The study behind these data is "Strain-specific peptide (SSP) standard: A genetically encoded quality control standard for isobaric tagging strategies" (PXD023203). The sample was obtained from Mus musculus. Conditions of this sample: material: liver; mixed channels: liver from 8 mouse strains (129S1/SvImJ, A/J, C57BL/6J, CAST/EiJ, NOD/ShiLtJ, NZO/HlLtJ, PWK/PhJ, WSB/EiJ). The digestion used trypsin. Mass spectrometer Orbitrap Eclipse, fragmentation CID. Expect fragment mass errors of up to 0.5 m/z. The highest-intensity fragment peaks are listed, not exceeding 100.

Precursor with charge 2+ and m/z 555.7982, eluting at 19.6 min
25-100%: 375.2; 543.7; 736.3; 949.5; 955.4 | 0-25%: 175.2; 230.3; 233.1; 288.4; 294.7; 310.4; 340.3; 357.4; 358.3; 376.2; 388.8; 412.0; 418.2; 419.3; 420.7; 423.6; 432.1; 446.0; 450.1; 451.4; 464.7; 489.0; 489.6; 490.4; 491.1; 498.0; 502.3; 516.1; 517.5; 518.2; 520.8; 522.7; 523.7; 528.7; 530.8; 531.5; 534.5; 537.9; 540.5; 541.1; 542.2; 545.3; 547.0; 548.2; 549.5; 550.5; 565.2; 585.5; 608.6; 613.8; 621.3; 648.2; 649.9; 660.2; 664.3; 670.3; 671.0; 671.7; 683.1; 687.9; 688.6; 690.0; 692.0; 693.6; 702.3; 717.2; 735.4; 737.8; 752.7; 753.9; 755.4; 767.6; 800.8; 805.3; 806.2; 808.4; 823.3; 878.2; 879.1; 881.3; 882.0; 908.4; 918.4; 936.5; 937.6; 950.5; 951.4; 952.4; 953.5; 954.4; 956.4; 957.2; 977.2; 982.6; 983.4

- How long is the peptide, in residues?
  Residues: 7.

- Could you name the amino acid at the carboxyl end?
  Arginine (R).

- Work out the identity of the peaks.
  y1 (175.2), y3 (375.2), y3 13C (376.2), b1 (419.3), y4 (490.4), precursor-H2O++ (547.0), b3 (621.3), b4 (736.3), b5-H2O (805.3), b5-H2O 13C (806.2), b5 (823.3), b6-H2O (918.4), b6 (936.5), b6 13C (937.6)

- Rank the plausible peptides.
  [TMTpro]-NMADSIR
ID confidence: probable, 95%

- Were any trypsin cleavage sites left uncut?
  None were missed.

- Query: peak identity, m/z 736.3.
  You are looking at b4 at m/z 736.3, which corresponds to the first 4 residues (NMAD), charge 1+.

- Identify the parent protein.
  Cytochrome P450 4A10 (Cyp4a10, O88833), residues 160 to 166 (shared; other genes: 2).

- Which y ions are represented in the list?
  y1, y3 and y4.